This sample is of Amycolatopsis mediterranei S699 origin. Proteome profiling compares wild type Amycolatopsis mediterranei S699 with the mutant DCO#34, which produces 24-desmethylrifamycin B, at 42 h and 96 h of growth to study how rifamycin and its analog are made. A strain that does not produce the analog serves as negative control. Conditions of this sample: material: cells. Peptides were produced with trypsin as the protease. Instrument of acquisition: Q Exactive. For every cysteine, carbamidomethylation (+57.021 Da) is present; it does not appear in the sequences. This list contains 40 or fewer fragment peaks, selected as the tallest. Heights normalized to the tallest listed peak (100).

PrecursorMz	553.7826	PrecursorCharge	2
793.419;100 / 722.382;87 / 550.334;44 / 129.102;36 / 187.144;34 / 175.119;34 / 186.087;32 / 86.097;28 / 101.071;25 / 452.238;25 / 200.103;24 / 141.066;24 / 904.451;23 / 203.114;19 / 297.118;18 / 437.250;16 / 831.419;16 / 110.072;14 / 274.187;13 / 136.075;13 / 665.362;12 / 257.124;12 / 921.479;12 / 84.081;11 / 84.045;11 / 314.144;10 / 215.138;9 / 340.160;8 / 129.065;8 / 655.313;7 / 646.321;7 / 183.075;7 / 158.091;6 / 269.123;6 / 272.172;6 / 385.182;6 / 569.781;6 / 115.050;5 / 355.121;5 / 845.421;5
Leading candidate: GGAQAGDLYVR - 0.99
PTMs: none; Calculated mass: 1105.5516 Da; Bonds covered: 9 of 10; Protein: Chaperone protein DnaJ (dnaJ, A0A9R0UGG9); Position in protein: 265-275; Observed mass: 1105.551 Da
Peak identities:
793.419;100 (y7+) / 722.382;87 (y6+) / 550.334;44 (y4+) / 129.102;36 (?) / 187.144;34 (?) / 175.119;34 (y1+) / 186.087;32 (b3+) / 86.097;28 (L/I immonium) / 101.071;25 (Q immonium) / 452.238;25 (y8-H2O++) / 200.103;24 (internal AQ) / 141.066;24 (?) / 904.451;23 (y8-NH3+) / 203.114;19 (?) / 297.118;18 (b4-NH3+) / 437.250;16 (y3+) / 831.419;16 (?) / 110.072;14 (?) / 274.187;13 (y2+) / 136.075;13 (Y immonium) / 665.362;12 (y5+) / 257.124;12 (internal GAQ) / 921.479;12 (y8+) / 84.081;11 (?) / 84.045;11 (Q-NH3 immonium) / 314.144;10 (b4+) / 215.138;9 (?) / 340.160;8 (?) / 129.065;8 (internal GA) / 655.313;7 (?) / 646.321;7 (?) / 183.075;7 (?) / 158.091;6 (a3+) / 269.123;6 (?) / 272.172;6 (?) / 385.182;6 (b5+) / 569.781;6 (?) / 115.050;5 (b2+) / 355.121;5 (?) / 845.421;5 (?)